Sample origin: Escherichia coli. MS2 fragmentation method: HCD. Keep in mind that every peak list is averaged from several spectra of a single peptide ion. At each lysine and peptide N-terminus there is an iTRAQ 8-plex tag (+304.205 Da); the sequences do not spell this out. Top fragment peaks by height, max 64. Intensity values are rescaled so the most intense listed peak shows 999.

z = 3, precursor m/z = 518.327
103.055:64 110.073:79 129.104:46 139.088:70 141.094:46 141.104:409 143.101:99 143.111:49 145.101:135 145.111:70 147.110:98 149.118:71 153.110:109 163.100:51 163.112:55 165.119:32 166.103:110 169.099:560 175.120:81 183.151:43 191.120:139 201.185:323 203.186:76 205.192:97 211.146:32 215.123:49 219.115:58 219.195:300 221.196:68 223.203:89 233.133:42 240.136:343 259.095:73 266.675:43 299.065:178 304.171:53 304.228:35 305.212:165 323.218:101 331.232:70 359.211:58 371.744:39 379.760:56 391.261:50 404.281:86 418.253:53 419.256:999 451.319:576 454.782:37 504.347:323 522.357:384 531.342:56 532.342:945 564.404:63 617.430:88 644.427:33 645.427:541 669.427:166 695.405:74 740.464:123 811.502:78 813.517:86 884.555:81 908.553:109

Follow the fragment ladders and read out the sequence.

At charge 3+, a precursor m/z of 518.327 gives a neutral mass of 1551.959 Da.

In the y series, reading runs from the C-terminus and begins at water plus a proton (19.018):
y1 451.319: +432.301 = K(+304.21)
y2 522.357: +71.038 = A
y3 669.427: +147.070 = F
y4 740.464: +71.037 = A
y5 811.502: +71.038 = A
y6 908.553: +97.051 = P
Last y ion to MH+: 644.41 = an unresolved gap

In the b series, reading runs from the N-terminus and begins at a proton (1.007):
b1 419.256: +418.249 = N with the terminal +304.21
b2 532.342: +113.086 = L/I
b3 645.427: +113.085 = L/I
b5 813.517: +168.090 = perhaps A + P (order unknown)
b6 884.555: +71.038 = A
Whole peptide (MH+, less water) minus the last b ion: 650.40 = an unresolved gap

This spectrum was matched to NLLPAAFAK, which has a computed mass of 1551.960 Da. The steps do not tell L from I, so the letters chosen there are not shown by the ladders.

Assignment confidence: 99%
Annotation:
141.104	internal PA-CO
169.099	internal PA
183.151	internal LP-CO
191.120	internal AF-CO
211.146	internal LP
219.115	internal AF
240.136	internal PAA
305.212	intact tag
391.261	a1
419.256	b1
451.319	y1
454.782	y6++
504.347	a2
522.357	y2
532.342	b2
617.430	a3
645.427	b3
669.427	y3
740.464	y4
811.502	y5
813.517	b5
884.555	b6
908.553	y6